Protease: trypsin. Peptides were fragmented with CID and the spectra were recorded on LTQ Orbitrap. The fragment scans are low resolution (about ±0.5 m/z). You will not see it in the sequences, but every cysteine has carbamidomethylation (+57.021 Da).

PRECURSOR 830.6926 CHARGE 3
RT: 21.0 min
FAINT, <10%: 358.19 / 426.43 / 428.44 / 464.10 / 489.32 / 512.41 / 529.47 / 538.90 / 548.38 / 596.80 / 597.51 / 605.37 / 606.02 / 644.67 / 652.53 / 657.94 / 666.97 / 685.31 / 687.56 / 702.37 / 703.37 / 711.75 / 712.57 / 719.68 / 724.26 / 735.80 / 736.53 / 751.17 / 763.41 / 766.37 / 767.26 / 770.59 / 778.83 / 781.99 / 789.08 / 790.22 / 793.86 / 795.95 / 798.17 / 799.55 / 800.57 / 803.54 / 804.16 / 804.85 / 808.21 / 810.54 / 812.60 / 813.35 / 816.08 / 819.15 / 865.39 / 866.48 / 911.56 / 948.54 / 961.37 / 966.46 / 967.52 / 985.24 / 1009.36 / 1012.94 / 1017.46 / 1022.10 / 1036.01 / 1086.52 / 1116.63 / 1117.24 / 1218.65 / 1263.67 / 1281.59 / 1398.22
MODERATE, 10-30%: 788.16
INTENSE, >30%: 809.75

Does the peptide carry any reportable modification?
Yes, it carries cyclisation to pyroglutamate on the N-terminus, oxidation on M2 and oxidation on M9.

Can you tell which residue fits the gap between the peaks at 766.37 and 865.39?
The residue mass of valine (V) is 99.07, which matches the gap of 99.02.

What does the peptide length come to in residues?
20 residues.

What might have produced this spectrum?
(pyro)-QM(ox)VVCCNKM(ox)DDKTVNYGQER (near certain)

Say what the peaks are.
489.32 = y4+, 766.37 = y6+, 865.39 = y7+, 966.46 = y8+, 605.37 = y10++, 800.57 = y13++, 1017.46 = y16++, 711.75 = y17+++, 358.19 = b3+, 813.35 = b13++, 788.16 = y19-NH3+++ or y19-H2O+++, 767.26 = y6+ 13C, 866.48 = y7+ 13C, 967.52 = y8+ 13C

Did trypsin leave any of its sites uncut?
The number of missed sites is 2: after K8 and K12.

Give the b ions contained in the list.
b3 and b13.

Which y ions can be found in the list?
y4, y6, y7, y8, y10, y13, y16 and y17.